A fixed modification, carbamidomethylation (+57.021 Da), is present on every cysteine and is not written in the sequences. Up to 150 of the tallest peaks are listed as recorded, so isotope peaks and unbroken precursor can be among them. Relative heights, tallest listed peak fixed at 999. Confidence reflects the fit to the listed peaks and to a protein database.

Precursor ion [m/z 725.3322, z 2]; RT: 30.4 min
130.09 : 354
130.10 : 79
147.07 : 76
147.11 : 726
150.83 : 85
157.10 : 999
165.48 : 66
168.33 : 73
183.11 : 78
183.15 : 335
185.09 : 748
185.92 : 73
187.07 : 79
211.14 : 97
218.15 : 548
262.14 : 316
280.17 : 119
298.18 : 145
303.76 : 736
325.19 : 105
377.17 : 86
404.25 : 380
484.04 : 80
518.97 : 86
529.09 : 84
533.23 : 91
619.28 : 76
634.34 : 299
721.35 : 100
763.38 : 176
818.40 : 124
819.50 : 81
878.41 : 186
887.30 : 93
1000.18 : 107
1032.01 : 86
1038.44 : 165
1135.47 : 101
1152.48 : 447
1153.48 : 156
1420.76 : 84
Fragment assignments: 130.09 -> y1-NH3 | 147.11 -> y1 | 157.10 -> a2 | 183.15 -> internal PL-CO | 185.09 -> b2 | 211.14 -> internal PL | 218.15 -> y2 | 280.17 -> b3-H2O | 298.18 -> b3 | 325.19 -> internal PLN | 404.25 -> y4 | 634.34 -> y6 | 763.38 -> y7 | 878.41 -> y8 | 1038.44 -> y9 | 1135.47 -> y10-NH3 | 1152.48 -> y10 | 1153.48 -> y10 iso1
Ranked matches:
1. SPLNCDETESVAK | 99%
Mods: only the fixed ones
Formula: C58H96N16O25S
Monoisotopic mass: 1448.6453 Da
Explained intensity: 68%
Protein: Histidine-rich glycoprotein (hrg, A0A915VF08)
Position in protein: 23-35
Peptide ends: one end was not made by the enzyme

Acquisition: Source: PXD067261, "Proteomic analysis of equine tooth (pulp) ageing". The sample derives from Equus caballus. The sample: material: dental pulp of cheek tooth; extract: guanidine hydrochloride extract. The digest was prepared with trypsin. Mass spectrometer: Q Exactive HF.